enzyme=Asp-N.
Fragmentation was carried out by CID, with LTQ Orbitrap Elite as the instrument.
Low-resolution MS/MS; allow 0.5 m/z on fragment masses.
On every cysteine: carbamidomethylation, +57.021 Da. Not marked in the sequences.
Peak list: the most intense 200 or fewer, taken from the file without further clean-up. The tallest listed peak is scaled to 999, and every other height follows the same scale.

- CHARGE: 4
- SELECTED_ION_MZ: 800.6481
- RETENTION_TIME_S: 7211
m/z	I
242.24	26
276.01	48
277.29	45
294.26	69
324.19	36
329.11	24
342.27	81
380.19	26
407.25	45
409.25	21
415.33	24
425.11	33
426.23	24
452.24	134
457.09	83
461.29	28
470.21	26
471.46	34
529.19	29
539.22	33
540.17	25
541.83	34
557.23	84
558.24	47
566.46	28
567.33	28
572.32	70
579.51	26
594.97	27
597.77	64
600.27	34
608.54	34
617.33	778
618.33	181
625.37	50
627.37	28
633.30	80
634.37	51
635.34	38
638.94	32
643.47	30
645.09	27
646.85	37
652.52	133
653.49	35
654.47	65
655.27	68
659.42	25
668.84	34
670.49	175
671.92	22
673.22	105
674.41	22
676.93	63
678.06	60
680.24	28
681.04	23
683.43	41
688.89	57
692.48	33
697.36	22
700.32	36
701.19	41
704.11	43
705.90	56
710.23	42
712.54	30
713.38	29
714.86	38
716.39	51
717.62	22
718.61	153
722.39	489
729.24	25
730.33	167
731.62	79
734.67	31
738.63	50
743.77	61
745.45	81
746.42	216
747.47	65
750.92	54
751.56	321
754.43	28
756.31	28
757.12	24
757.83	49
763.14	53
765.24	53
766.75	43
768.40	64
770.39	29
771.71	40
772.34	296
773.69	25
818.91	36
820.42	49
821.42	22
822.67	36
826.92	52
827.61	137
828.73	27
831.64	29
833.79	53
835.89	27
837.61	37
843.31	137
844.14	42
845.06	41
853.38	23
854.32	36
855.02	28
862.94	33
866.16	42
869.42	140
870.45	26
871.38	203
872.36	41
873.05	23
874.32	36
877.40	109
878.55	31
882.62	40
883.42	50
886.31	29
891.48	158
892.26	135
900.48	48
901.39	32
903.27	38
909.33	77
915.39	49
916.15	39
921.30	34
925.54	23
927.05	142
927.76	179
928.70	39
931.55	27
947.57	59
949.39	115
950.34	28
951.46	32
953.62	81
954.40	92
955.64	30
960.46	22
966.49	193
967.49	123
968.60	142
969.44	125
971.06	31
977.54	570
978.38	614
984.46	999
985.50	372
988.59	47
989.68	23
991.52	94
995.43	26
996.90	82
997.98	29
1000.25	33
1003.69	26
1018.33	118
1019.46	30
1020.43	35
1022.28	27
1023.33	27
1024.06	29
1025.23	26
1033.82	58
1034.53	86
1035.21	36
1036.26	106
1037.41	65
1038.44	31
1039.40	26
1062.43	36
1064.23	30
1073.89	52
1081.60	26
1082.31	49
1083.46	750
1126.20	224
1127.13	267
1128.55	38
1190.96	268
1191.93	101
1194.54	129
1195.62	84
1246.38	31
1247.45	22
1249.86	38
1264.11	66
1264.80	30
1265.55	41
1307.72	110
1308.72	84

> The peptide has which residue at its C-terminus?
It is valine (V).

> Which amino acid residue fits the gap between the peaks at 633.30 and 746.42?
Between the peaks lies a gap of 113.12, matching leucine or isoleucine (L/I), for which the residue mass is 113.08.

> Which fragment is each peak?
y5 at 633.30, y6 at 746.42, y8 at 988.59, y14 2+ at 891.48, y15 2+ at 927.05, y16 2+ at 977.54, y17 2+ at 1034.53, y18 3+ at 722.39, y19 2+ at 1126.20, y19 3+ at 751.56, y20 2+ at 1190.96, y21 3+ at 843.31, y24 3+ at 953.62, y25 3+ at 996.90, b3 at 342.27, b4 at 457.09, b6 at 673.22, b8 at 949.39, b9 at 1036.26, b9-H2O at 1018.33, b6 13C at 674.41, y6 13C at 747.47, b8 13C at 950.34, y8 13C at 989.68, b9-H2O 13C at 1019.46, b9 13C at 1037.41

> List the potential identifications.
* DPEDDTFESPITAEYLKFLNKITREEV - very high